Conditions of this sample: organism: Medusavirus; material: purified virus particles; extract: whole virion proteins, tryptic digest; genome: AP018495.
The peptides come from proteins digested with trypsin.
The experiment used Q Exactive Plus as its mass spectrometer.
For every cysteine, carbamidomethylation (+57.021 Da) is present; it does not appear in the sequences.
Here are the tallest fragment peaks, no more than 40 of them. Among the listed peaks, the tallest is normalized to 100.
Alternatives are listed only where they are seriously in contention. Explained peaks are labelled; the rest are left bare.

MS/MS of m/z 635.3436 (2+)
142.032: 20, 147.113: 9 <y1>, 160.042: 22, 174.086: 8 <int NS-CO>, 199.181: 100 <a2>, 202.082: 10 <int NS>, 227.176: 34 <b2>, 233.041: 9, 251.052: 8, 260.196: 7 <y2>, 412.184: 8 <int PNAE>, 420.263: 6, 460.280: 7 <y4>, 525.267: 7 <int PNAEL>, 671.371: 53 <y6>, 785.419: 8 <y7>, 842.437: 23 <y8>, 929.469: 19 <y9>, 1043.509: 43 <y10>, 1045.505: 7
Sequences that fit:
- LLNSGNPNAELK: secure
Molecular formula: C54H92N16O19
Mass error: +0.1 ppm
Cleavages seen: 8 of 11
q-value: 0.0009
Neutral mass: 1268.673 Da
Stretches of unproven order: P7-N8, A9-E10